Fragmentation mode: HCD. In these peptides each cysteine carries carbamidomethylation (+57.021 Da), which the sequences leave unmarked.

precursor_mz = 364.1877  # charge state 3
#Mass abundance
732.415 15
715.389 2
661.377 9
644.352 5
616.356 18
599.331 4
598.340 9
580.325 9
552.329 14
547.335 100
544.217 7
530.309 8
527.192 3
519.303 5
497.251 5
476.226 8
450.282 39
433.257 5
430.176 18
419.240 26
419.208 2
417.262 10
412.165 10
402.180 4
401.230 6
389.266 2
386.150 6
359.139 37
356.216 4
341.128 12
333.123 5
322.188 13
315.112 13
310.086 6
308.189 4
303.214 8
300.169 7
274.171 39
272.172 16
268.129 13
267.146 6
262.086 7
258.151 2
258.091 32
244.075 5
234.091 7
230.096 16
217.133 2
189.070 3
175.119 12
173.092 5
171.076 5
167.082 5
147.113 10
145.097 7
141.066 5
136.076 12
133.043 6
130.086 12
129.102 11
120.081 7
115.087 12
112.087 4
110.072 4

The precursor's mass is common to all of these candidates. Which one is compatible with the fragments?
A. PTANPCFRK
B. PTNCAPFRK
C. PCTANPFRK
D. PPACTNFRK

C, which is PCTANPFRK.

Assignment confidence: 99%
Matched peaks: {"y(1)": 147.113, "y(2)": 303.214, "y(3)": 450.282, "y(4)": 547.335, "y(4)²⁺": 274.171, "y(5)": 661.377, "y(6)": 732.415, "y(8)²⁺": 497.251, "b(2)": 258.091, "b(3)": 359.139, "b(4)": 430.176, "b(5)": 544.217, "y(1)-H2O": 129.102, "y(1)-NH3": 130.086, "y(3)-NH3": 433.257, "y(3)-NH3²⁺": 217.133, "y(4)-NH3": 530.309, "y(5)-NH3": 644.352, "y(6)-NH3": 715.389, "b(3)-H2O": 341.128, "b(4)-H2O": 412.165, "b(5)-NH3": 527.192, "a(2)": 230.096, "a(4)": 402.180, "int(TA-CO)": 145.097, "int(TA)": 173.092, "int(CT-CO)": 234.091, "int(CT-H2O)": 244.075, "int(CT)": 262.086, "int(CTA-H2O)": 315.112, "int(CTA)": 333.123, "int(PFR)": 401.230, "imm R-NH3": 112.087, "imm F": 120.081, "imm C(cam)": 133.043}